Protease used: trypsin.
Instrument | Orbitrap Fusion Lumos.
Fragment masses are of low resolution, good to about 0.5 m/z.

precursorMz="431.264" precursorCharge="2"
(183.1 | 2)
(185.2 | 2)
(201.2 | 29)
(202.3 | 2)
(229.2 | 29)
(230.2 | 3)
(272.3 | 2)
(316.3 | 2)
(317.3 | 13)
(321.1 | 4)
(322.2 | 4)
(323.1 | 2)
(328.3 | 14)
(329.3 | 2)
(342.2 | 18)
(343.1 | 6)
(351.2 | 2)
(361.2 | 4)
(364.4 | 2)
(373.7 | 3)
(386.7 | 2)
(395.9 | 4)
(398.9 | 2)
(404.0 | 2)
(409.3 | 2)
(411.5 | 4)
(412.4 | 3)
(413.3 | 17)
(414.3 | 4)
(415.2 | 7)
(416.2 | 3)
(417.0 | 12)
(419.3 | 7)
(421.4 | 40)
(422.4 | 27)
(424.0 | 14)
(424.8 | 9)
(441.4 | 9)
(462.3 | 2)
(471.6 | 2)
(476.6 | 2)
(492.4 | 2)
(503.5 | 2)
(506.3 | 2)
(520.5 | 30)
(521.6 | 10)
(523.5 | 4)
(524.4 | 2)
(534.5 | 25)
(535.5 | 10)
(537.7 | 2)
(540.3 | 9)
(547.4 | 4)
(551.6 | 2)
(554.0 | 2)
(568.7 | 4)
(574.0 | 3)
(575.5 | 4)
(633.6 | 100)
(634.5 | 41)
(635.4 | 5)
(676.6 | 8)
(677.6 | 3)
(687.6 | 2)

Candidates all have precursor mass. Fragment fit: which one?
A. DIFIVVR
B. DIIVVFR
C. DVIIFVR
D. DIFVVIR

Final answer: B, DIIVVFR. The counts of b and y ions that match are 5 for A, 11 for B, 6 for C and 6 for D.

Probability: 99%
What each peak is: a2 201.2 | b2 229.2 | y5^2 317.3 | y2 322.2 | b3 342.2 | a4 413.3 | y3 421.4 | b4 441.4 | y4 520.5 | y4 13C 521.6 | b5 540.3 | y5 633.6 | y5 13C 634.5 | b6 687.6